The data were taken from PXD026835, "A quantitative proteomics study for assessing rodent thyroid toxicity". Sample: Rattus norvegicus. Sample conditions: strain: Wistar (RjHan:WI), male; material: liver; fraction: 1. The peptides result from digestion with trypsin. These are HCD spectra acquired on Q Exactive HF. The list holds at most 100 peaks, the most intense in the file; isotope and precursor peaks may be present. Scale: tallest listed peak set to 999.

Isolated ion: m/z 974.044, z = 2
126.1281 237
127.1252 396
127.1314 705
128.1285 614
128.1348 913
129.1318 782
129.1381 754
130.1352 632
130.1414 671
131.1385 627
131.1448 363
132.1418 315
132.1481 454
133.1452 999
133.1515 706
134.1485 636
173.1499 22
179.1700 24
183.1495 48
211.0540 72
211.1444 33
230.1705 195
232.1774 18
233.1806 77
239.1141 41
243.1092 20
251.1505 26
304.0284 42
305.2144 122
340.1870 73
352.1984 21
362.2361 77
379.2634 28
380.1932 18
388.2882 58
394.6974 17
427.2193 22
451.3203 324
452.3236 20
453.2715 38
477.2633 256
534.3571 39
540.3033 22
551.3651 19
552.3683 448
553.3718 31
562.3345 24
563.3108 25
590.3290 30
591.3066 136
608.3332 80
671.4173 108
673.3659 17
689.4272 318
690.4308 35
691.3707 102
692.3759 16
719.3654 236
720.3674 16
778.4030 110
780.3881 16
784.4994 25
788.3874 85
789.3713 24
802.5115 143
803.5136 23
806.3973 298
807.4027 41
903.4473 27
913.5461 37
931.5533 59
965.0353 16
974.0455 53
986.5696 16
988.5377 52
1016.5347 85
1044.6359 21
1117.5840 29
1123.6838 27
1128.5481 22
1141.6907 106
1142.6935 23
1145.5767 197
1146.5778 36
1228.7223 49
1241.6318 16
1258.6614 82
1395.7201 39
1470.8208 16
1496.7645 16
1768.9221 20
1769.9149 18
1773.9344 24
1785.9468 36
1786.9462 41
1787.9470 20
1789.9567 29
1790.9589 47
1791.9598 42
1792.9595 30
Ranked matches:
  (tmtpro)-GDNQSPIELHTK(tmtpro) (prob. 99%)
Formula: C72[13C]14H141N19[15N]4O27
Share of listed intensity explained: 93%
Backbone bonds with an ion: 11 of 11
Species: Rattus norvegicus
Precursor neutral mass: 1946.073 Da
Peaks accounted for: 451.32 -> y1; 552.37 -> y2; 689.43 -> y3; 802.51 -> y4; 931.55 -> y5; 1044.64 -> y6; 1141.69 -> y7; 1228.72 -> y8; 1470.82 -> y10; 362.24 -> b1; 477.26 -> b2; 591.31 -> b3; 719.37 -> b4; 806.40 -> b5; 903.45 -> b6; 1016.53 -> b7; 1145.58 -> b8; 1258.66 -> b9; 1395.72 -> b10; 1496.76 -> b11; 534.36 -> y2-18; 671.42 -> y3-18; 784.50 -> y4-18; 913.55 -> y5-18; 1123.68 -> y7-18; 788.39 -> b5-18; 789.37 -> b5-17; 1128.55 -> b8-17; 1241.63 -> b9-17; 563.31 -> a3; 691.37 -> a4; 778.40 -> a5; 988.54 -> a7; 1117.58 -> a8; 965.04 -> precursor-18^2; 974.05 -> precursor^2; 183.15 -> int(PI-28); 211.14 -> int(PI); 239.11 -> int(HT); 243.11 -> int(NQ); 251.15 -> int(LH); 340.19 -> int(PIE); 352.20 -> int(LHT); 380.19 -> int(ELH); 427.22 -> int(SPIE); 453.27 -> int(PIEL); 590.33 -> int(PIELH); 305.21 -> tag ion; 126.13 -> tag reporter; 127.13 -> tag reporter; 127.13 -> tag reporter; 128.13 -> tag reporter; 128.13 -> tag reporter; 129.13 -> tag reporter; 129.14 -> tag reporter; 130.14 -> tag reporter; 130.14 -> tag reporter; 131.14 -> tag reporter; 131.14 -> tag reporter; 132.14 -> tag reporter; 132.15 -> tag reporter; 133.15 -> tag reporter; 133.15 -> tag reporter; 134.15 -> tag reporter; 452.32 -> y1 M+1; 553.37 -> y2 M+1; 690.43 -> y3 M+1; 692.38 -> a4 M+1; 720.37 -> b4 M+1; 803.51 -> y4 M+1; 807.40 -> b5 M+1; 1142.69 -> y7 M+1; 1146.58 -> b8 M+1